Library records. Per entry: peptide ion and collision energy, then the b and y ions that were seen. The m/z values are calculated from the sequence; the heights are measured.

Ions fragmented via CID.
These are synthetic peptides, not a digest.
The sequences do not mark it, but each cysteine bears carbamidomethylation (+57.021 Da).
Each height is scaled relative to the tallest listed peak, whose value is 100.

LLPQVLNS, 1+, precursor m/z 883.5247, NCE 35
452.287 1 b4
551.355 15 b5
657.357 100 y6
664.439 25 b6
778.482 13 b7

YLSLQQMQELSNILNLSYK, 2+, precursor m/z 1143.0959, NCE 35
364.187 1 b3
397.208 32 y3
477.271 1 b4
510.292 18 y4
605.329 6 b5
624.335 43 y5
647.356 2 y11^2
733.388 9 b6
737.419 58 y6
776.906 1 y13^2
840.935 2 y14^2
850.503 22 y7
864.428 11 b7
904.964 5 y15^2
961.506 4 y16^2
964.546 46 y8
992.487 11 b8
1005.022 13 y17^2
1051.578 100 y9
1061.564 3 y18^2
1121.530 17 b9
1164.662 49 y10
1234.614 26 b10
1293.705 48 y11
1321.646 11 b11
1421.763 47 y12
1435.689 8 b12
1548.773 31 b13
1552.804 42 y13
1661.857 22 b14
1680.863 30 y14
1775.900 11 b15
1808.921 12 y15
1888.984 35 b16
1976.016 7 b17

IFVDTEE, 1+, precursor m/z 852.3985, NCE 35
261.160 3 b2
360.228 3 b3
378.151 4 y3
475.255 14 b4
493.178 9 y4
576.303 26 b5
592.246 25 y5
705.345 100 b6
739.314 3 y6

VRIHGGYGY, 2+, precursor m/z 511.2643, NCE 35
182.081 15 y1
239.103 21 y2
253.664 1 b4^2
256.177 11 b2
282.174 3 b5^2
310.685 21 b6^2
369.261 10 b3
383.680 5 y7^2
392.217 51 b7^2
402.166 14 y3
420.727 100 b8^2
459.187 4 y4
461.730 8 y8^2
506.320 16 b4
563.341 18 b5
620.363 31 b6
653.268 16 y6
766.352 13 y7
783.426 24 b7
840.448 26 b8
922.453 1 y8

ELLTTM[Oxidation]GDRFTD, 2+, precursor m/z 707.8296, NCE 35
235.092 10 y2
243.134 12 b2
355.659 2 y6^2
356.218 15 b3
382.161 15 y3
429.177 44 y7^2
457.266 7 b4
479.700 9 y8^2
517.253 6 b9^2
530.224 17 y9^2
538.262 26 y4
558.313 5 b5
586.766 64 y10^2
590.787 15 b10^2
641.311 100 b11^2
643.308 30 y11^2
653.289 10 y5
710.310 5 y6
762.370 4 b7
857.346 48 y7
877.397 11 b8
958.393 57 y8
1033.498 36 b9
1059.441 70 y9
1172.525 16 y10
1180.567 26 b10

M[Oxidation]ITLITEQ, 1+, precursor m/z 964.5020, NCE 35
362.174 9 b3
377.167 8 y3
475.258 26 b4
490.251 14 y4
588.343 100 b5
603.335 13 y5
689.390 33 b6
704.383 17 y6
817.467 10 y7
818.433 100 b7

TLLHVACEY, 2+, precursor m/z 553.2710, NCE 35
182.081 29 y1
215.139 24 b2
311.124 8 y2
398.213 5 b7^2
462.734 100 b8^2
465.282 8 b4
471.154 32 y3
542.192 5 y4
564.350 8 b5
635.388 32 b6
641.260 5 y5
778.319 8 y6
795.418 42 b7
891.403 21 y7
924.461 84 b8

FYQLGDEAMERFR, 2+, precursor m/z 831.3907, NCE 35
311.139 6 b2
322.187 8 y2
405.208 8 y6^2
439.198 18 b3
469.729 86 y7^2
478.288 18 y3
527.243 4 y8^2
552.282 16 b4
555.753 4 y9^2
607.331 4 y4
612.296 10 y10^2
670.801 4 b11^2
676.325 12 y11^2
724.330 33 b6
738.372 10 y5
744.335 4 b12^2
757.856 18 y12^2
809.409 71 y6
853.373 2 b7
938.451 100 y7
1053.478 4 y8
1055.450 8 b9
1110.500 10 y9
1223.584 6 y10
1340.594 14 b11
1487.662 12 b12
1514.706 4 y12